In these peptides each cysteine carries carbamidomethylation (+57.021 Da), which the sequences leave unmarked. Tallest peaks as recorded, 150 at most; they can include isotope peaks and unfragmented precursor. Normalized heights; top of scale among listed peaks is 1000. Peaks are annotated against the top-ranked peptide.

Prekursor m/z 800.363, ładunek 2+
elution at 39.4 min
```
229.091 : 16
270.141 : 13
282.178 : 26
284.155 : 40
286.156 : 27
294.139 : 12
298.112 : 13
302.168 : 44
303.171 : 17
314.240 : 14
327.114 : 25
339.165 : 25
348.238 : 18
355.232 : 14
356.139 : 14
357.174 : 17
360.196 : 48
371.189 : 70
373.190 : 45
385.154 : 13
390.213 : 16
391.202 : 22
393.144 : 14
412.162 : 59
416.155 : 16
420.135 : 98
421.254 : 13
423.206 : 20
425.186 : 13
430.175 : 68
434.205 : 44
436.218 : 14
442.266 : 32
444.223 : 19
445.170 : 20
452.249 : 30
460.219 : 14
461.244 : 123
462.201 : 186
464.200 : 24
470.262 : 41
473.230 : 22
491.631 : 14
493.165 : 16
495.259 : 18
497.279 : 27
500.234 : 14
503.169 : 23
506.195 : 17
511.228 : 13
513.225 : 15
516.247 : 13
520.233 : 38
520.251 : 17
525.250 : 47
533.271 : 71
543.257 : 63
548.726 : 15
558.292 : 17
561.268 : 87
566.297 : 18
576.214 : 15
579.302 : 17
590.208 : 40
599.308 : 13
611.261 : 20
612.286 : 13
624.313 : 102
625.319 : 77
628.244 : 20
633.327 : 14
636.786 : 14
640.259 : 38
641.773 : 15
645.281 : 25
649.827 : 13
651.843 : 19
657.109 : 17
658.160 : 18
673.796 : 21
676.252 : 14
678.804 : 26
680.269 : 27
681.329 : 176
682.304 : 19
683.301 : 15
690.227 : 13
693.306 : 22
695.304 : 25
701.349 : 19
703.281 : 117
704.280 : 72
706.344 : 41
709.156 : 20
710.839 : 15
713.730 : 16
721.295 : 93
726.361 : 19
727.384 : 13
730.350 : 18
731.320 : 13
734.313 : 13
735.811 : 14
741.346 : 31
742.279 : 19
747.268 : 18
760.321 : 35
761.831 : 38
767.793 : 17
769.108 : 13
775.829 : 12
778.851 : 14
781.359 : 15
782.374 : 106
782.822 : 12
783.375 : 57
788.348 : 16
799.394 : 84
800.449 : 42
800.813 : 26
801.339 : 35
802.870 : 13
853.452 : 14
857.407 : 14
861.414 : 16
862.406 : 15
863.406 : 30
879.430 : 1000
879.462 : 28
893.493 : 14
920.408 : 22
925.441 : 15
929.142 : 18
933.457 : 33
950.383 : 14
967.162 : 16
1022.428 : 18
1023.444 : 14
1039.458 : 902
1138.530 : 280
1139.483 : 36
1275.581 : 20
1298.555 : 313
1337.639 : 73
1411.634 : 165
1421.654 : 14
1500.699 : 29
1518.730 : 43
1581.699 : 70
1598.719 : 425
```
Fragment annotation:
* 284.155 = b3-H2O
* 302.168 = b3
* 303.171 = b3 M+1
* 360.196 = y3
* 373.190 = ICV internal
* 420.135 = CVC internal
* 434.205 = a4
* 444.223 = y4-NH3
* 460.219 = SICV internal
* 461.244 = y4
* 462.201 = b4
* 511.228 = y9-H2O++
* 520.233 = y9++
* 533.271 = a5
* 543.257 = b5-H2O
* 561.268 = b5
* 624.313 = y5
* 625.319 = y5 M+1
* 681.329 = y6
* 693.306 = a6
* 703.281 = b6-H2O
* 704.280 = b6-H2O M+1
* 721.295 = b6
* 782.374 = y7
* 783.375 = y7 M+1
* 861.414 = y8-H2O
* 862.406 = y8-NH3
* 879.430 = y8
* 1022.428 = y9-NH3
* 1039.458 = y9
* 1138.530 = y10
* 1139.483 = b10
* 1298.555 = y11
* 1411.634 = y12
Interpretation: TSICVCPTGYTGQR (almost certain, 99%)
Share of listed intensity explained: 60%
Bond coverage: 10 of 13
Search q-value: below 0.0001
Order taken from the database: T1-S2, G12-R14

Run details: The proteins underwent trypsin digestion. Analysis was carried out on timsTOF Pro.